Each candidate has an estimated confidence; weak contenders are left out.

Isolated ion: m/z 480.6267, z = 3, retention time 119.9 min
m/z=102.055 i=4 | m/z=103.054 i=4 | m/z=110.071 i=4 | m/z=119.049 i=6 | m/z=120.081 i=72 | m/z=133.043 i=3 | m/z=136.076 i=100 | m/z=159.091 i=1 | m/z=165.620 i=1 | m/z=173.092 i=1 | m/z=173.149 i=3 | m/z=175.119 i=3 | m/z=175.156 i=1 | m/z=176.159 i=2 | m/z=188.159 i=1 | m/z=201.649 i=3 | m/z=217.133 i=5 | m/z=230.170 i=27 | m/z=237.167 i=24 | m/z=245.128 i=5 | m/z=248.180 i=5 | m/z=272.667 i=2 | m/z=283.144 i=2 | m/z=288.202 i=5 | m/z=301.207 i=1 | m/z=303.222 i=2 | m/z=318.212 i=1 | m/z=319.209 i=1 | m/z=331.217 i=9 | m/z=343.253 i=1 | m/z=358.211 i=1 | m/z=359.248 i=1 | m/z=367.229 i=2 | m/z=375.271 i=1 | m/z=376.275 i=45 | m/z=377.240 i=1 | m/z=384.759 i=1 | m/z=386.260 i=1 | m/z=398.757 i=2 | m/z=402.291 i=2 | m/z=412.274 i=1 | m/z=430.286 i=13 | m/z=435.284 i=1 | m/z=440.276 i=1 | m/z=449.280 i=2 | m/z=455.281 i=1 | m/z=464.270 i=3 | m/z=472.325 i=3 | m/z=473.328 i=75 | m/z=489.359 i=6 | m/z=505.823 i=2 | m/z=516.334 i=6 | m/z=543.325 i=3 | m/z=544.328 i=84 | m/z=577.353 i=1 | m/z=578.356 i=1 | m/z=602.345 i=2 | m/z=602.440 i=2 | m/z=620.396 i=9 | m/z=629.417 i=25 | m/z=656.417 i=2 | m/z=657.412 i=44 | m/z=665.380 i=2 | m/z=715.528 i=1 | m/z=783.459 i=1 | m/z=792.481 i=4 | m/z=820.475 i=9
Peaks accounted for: 120.081 -> imm. F; 136.076 -> imm. Y; 217.133 -> FP-CO internal; 230.170 -> whole tag; 237.167 -> y2++; 245.128 -> FP internal; 303.222 -> a1; 331.217 -> b1; 359.248 -> y1-NH3; 376.275 -> y1; 402.291 -> a2; 412.274 -> b2-H2O; 430.286 -> b2; 473.328 -> y2; 516.334 -> a3; 544.328 -> b3; 620.396 -> y3; 629.417 -> a4; 657.412 -> b4; 783.459 -> y4; 792.481 -> a5; 820.475 -> b5
Candidate: (tmt)-TVNIYFPK(tmt) (99%)
Modifications: a TMT 6/10/11-plex tag on the N-terminus and a TMT 6/10/11-plex tag on K8
Formula: C64[13C]8H112N12[15N]2O16
Precursor error: -0.5 ppm
Intensity explained: 84%
Backbone bonds with an ion: 7 of 7
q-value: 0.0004
Residues whose order the peaks leave open: none

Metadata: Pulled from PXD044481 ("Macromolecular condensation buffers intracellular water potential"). Origin (species): Mus musculus. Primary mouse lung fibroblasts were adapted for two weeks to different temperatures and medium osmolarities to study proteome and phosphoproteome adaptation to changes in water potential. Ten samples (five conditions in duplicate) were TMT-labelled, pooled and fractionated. Lysis in urea, Lys-C/trypsin digestion, TMT10plex labelling, pooled, basic pH reverse-phase fractionation into 18 fractions, nanoLC-MS/MS on Q Exactive Plus, data-dependent acquisition. Sample conditions: material: primary lung fibroblasts; tmt channels: control, hypoosmotic, hyperosmotic, low temperature, high temperature (duplicates) mixed in one run. The digest was prepared with trypsin. For these spectra the fragmentation method was HCD.